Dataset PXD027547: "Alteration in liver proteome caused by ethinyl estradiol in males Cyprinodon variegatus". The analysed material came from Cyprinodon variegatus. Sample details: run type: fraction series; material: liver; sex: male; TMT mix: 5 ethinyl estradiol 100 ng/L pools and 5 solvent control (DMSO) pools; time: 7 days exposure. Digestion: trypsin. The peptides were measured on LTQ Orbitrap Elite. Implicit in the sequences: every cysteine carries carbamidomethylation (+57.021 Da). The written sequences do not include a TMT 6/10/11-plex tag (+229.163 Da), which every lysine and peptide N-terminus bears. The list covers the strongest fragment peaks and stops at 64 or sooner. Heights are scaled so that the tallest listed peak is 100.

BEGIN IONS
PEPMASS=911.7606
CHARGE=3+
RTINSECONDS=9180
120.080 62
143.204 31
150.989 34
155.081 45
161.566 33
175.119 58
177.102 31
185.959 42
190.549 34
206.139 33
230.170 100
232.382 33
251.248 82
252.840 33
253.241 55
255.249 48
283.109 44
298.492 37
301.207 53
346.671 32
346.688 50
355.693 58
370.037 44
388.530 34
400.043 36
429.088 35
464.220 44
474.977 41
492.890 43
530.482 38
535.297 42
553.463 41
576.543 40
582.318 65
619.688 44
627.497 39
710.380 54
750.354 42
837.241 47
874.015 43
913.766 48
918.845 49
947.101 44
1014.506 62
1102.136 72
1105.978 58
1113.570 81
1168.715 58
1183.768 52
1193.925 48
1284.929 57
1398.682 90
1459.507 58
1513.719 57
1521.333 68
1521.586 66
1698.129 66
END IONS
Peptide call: AHGSQCGFCTPGMVMSMYTLLR - fairly confident
Elemental formula: C113[13C]4H186N31[15N]O33S5; Theoretical neutral mass: 2732.2568 Da; Explained intensity: 27%; Bond coverage: 8 of 21; Observed mass: 2732.260 Da
Fragment matches:
175.12 → y1
1014.51 → y8
1113.57 → y9
1398.68 → y12
301.21 → b1
582.32 → b4
710.38 → b5
355.69 → b5++
464.22 → b7++
346.69 → b5-H2O++
120.08 → imm F
230.17 → cleaved tag